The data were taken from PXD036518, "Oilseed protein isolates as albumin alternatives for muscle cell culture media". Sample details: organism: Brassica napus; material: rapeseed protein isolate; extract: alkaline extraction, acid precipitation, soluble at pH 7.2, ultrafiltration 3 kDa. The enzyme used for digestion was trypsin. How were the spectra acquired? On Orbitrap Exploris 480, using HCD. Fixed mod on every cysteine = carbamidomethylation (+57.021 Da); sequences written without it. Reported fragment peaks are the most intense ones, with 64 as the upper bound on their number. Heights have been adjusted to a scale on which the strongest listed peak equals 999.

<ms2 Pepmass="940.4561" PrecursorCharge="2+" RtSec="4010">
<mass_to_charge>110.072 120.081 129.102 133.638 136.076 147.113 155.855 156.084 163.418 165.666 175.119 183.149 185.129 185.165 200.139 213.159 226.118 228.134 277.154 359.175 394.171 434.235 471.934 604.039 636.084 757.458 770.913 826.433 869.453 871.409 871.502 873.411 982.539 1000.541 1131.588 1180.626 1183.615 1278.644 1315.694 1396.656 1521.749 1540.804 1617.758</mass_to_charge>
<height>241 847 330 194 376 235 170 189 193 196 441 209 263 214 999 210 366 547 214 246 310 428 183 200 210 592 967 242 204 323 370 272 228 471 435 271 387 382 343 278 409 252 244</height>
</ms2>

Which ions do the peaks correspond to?
ion	m/z
y1	175.119
y4	434.235
y7	757.458
y8	871.502
y9	1000.541
y10	1131.588
y11	1278.644
y13	1521.749
b2	228.134
b3	359.175
y9-H2O	982.539
a2	200.139
imm(F)	120.081

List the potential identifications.
* NLMDQFMENPLLSATR [99%]